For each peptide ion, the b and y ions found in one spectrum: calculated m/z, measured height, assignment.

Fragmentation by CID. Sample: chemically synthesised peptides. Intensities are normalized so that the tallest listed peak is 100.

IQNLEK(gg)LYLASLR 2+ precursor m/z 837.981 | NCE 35
242.150	2	b2
288.203	3	y2
356.193	10	b3
375.235	15	y3
418.255	2	y7^2
420.732	4	b6^2
446.272	21	y4
469.277	5	b4
477.274	2	b7^2
559.356	25	y5
598.320	8	b5
603.846	1	y9^2
615.348	4	b9^2
650.867	90	b10^2
660.388	5	y10^2
694.383	8	b11^2
717.409	27	y11^2
722.420	33	y6
750.925	4	b12^2
781.438	100	y12^2
953.541	12	b7
1077.641	17	y8
1116.605	9	b8
1206.684	16	y9
1229.689	12	b9
1300.726	11	b10
1319.768	8	y10
1387.758	3	b11
1433.811	11	y11
1500.842	4	b12

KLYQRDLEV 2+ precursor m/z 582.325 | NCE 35
242.186	5	b2
247.129	4	y2
345.208	2	b5^2
360.213	5	y3
380.203	3	y6^2
402.722	11	b6^2
405.250	4	b3
459.264	19	b7^2
461.735	2	y7^2
518.277	2	y8^2
523.785	100	b8^2
533.308	67	b4
631.341	11	y5
689.409	5	b5
759.400	18	y6
804.436	33	b6
917.520	15	b7
922.463	79	y7
1035.547	60	y8
1046.563	5	b8

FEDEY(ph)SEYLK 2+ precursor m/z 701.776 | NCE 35
260.197	8	y2
277.118	24	b2
320.171	1	y5^2
392.145	23	b3
423.260	3	y3
441.686	6	y6^2
506.207	2	y7^2
521.188	21	b4
552.303	7	y4
563.721	8	y8^2
628.242	22	y9^2
639.335	12	y5
764.217	3	b5
851.250	6	b6
882.365	66	y6
980.292	3	b7
1011.407	17	y7
1126.434	100	y8
1143.355	12	b8
1255.477	16	y9
1256.439	31	b9